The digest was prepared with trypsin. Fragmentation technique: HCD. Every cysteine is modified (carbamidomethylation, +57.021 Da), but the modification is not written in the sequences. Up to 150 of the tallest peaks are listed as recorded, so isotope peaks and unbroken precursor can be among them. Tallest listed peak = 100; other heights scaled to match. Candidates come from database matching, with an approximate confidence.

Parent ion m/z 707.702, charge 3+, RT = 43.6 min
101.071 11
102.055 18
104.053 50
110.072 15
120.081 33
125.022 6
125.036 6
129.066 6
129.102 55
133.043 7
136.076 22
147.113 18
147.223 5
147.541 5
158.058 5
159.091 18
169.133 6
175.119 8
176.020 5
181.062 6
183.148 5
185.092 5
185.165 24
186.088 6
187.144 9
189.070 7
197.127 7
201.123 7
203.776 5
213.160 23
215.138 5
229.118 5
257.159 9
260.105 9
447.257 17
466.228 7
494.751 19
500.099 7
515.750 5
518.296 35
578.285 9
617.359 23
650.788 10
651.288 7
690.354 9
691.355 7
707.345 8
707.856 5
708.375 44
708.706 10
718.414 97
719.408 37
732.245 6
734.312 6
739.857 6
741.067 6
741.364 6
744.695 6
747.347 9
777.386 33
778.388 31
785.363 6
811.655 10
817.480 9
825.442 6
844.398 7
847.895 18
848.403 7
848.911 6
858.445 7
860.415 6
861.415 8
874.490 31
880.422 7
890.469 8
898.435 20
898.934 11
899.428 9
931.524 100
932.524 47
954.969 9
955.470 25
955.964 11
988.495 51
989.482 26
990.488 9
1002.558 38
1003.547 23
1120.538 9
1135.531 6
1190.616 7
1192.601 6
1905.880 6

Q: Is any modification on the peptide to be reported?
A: No, there is none to report.

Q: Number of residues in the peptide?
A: A total of 22 residues.

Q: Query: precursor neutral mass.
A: Mass (neutral) 2120.084 Da, computed as (m/z − 1.00728) × 3.

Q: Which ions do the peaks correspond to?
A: 147.11 = y1 +K, 518.30 = y5, 617.36 = y6 +V, 718.41 = y7 +T, 817.48 = y8 +V, 874.49 = y9 +G, 931.52 = y10 +G, 1002.56 = y11 +A, 1190.62 = y13 +GM, 747.35 = b7, 988.50 = b10 +LAG, 494.75 = b10 2+, 129.10 = y1-H2O, 844.40 = b18-NH3 2+, 186.09 = internal AGG, 260.11 = internal AGM, 104.05 = imm M, 932.52 = y10 isotope

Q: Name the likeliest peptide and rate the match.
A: TKSSDDLLAGMAGGVTVTNGVK (prob. 99%)

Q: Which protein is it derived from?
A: Cytospin-A (SPECC1L, Q69YQ0), residues 52 to 73.

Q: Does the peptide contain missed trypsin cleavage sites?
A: 1, after K2.

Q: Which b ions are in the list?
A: b7 and b10.

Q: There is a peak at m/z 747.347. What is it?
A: Peak m/z 747.347 -> b7: the first 7 residues (TKSSDDL), charge 1+.